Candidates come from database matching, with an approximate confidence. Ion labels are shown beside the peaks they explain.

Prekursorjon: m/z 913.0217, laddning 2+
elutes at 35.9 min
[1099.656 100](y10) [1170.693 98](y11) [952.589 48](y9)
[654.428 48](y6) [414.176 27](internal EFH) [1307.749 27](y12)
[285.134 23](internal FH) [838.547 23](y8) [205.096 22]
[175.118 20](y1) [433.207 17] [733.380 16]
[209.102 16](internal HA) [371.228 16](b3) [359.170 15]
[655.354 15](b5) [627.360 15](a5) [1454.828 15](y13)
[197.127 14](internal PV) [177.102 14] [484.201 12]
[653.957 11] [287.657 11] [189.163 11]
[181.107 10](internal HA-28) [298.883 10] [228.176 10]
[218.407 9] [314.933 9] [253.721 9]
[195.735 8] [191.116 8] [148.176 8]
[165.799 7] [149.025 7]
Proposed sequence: IKEFHAFNAIPVLGLR
Certainty: 99%
Not ruled out: -
Molecular formula: C87H137N23O20
Intensity explained: 71%
Backbone bonds with an ion: 8 of 15
Protein's organism: Flavobacterium johnsoniae

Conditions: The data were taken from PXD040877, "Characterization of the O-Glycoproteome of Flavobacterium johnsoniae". The material is from Flavobacterium johnsoniae UW101. The proteins had been digested by trypsin. Spectrometer: Orbitrap Fusion Lumos.